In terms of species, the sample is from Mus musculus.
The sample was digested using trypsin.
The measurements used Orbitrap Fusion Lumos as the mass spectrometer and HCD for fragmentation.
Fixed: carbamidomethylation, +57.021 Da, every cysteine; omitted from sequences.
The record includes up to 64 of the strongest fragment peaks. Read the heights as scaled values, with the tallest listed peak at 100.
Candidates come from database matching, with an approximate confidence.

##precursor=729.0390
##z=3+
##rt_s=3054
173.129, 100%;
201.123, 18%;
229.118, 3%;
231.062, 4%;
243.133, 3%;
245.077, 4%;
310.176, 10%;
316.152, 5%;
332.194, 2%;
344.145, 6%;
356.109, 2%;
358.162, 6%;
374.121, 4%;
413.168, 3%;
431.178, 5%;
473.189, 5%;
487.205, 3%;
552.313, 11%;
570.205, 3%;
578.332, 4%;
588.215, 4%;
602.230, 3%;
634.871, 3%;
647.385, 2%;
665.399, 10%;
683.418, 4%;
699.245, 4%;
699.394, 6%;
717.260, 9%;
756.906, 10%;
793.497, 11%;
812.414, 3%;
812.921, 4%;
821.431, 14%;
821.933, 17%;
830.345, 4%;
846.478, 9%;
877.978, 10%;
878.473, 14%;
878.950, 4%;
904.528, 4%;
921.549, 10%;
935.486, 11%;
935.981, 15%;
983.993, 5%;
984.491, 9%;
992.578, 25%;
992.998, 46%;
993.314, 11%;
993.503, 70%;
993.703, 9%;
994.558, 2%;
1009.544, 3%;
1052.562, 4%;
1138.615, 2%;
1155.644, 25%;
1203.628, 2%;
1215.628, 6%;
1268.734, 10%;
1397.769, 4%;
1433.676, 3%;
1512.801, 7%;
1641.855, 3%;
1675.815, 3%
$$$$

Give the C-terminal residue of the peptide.
Lysine, K.

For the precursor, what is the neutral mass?
Take the m/z, subtract 1.00728, multiply what remains by 3, and you get 2184.095 Da.

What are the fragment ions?
y2: 310.176
y3: 552.313
y4: 665.399
y5: 793.497
y6: 921.549
y7: 992.578
y8: 1155.644
y8++: 578.332
y9: 1268.734
y9++: 634.871
y10: 1397.769
y10++: 699.394
y11: 1512.801
y11++: 756.906
y12: 1641.855
y12++: 821.431
y13++: 877.978
y14++: 935.486
y15++: 992.998
b2: 201.123
b3: 316.152
b4: 431.178
y4-H2O: 647.385
y6-NH3: 904.528
y8-NH3: 1138.615
y12-H2O++: 812.414
y12-NH3++: 812.921
y15-H2O++: 983.993
y15-NH3++: 984.491
b4-H2O: 413.168
a2: 173.129
internal ID: 229.118
internal DD: 231.062
internal LE: 243.133
internal ED: 245.077
internal IDD: 344.145
internal EDE-H2O: 356.109
internal DLE: 358.162
internal EDE: 374.121
internal DDLE: 473.189
internal LEDE: 487.205
y12++ M+1: 821.933
y13++ M+1: 878.473
y14++ M+1: 935.981
y15++ M+1: 993.503

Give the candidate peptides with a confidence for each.
SIDDLEDELYAQKLK[+114.0429]YK - 99%

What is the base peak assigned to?
For m/z 173.129, the assignment is a2: the first 2 residues (SI), charge 1+, minus CO.

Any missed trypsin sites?
1 (after K13).

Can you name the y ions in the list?
y2, y3, y4, y5, y6, y7, y8, y9, y10, y11, y12, y13, y14 and y15.